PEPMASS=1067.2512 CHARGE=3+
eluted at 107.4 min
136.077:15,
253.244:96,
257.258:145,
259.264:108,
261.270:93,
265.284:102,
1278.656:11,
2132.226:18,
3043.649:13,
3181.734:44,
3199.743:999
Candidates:
#1 [TMTpro]-QTTVSNSQQAYQEAFEISK[TMTpro]K[TMTpro] (confidence 0.60)
#2 none of these (confidence 0.40)
Precursor neutral mass: 3198.732 Da
Ions assigned: imm(Y) at 136.077, b9 at 1278.656, prec at 3199.743

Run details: This one is from Cricetulus griseus. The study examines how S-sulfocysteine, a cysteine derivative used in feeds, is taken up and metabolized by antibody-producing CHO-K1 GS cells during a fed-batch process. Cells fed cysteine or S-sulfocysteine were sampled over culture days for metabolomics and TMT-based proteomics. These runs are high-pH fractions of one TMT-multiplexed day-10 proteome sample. Sample conditions: run type: fraction series; strain: CHO-K1 GS; material: cells; extract: tryptic peptides, high pH reversed-phase fraction; fraction: fraction 4. Digestion was done with trypsin. What were the spectra measured on? timsTOF Pro.